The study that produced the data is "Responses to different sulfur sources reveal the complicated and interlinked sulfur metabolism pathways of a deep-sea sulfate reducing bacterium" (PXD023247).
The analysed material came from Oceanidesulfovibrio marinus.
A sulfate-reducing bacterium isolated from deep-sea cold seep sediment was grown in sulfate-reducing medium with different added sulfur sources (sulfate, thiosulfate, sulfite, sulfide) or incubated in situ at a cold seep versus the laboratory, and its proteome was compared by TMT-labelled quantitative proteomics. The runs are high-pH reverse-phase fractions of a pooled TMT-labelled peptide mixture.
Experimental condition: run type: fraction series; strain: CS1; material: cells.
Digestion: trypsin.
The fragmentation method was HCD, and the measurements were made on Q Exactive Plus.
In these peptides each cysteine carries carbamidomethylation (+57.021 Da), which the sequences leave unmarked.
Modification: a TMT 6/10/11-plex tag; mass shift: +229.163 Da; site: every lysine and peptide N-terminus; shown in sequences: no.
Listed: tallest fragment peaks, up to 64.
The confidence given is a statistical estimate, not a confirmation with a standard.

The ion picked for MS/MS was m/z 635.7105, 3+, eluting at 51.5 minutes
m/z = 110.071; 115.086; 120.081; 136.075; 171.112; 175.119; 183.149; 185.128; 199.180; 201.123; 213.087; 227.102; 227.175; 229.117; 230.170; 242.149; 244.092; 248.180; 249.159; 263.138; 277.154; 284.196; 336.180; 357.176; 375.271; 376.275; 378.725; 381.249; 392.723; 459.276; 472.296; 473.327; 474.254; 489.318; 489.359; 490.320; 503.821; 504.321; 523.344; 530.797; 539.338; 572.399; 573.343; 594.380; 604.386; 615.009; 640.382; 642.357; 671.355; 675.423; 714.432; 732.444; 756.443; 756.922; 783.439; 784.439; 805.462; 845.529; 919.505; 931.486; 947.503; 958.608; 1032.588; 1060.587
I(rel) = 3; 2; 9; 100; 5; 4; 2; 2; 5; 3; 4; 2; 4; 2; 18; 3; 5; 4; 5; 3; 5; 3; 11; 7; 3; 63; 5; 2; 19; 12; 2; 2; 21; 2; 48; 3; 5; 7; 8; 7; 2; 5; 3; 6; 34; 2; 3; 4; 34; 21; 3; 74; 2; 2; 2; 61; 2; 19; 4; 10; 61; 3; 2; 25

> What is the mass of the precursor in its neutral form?
Mass (neutral) 1904.110 Da, computed as (m/z − 1.00728) × 3.

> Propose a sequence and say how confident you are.
1) TQPDIYLLGADLK, probability 0.99

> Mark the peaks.
136.075 → immonium Y
732.444 → y5
376.275 → y1
784.439 → b5
947.503 → b6
489.359 → y2
671.355 → b4
604.386 → y3
1060.587 → b7
675.423 → y4
845.529 → y6
230.170 → cleaved tag
459.276 → b2
357.176 → internal LGAD
277.154 → internal IY
171.112 → internal LG
244.092 → internal GAD
199.180 → internal LL-CO
249.159 → internal IY-CO
227.175 → internal LL
213.087 → internal PD
919.505 → a6
714.432 → y5-H2O
284.196 → internal LLG
958.608 → y7
201.123 → internal DI-CO
242.149 → internal LGA
1032.588 → a7
756.443 → a5
229.117 → internal DI

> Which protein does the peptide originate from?
Translocation protein TolB (DQK91_09460, A0A6P1ZGY7), residues 258 to 270.

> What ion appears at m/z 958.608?
m/z 958.608 is labelled y7, which refers to the last 7 residues (LLGADLK), charge 1+.

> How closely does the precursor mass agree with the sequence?
The m/z should be 635.7081 in theory, so the error is +3.8 ppm.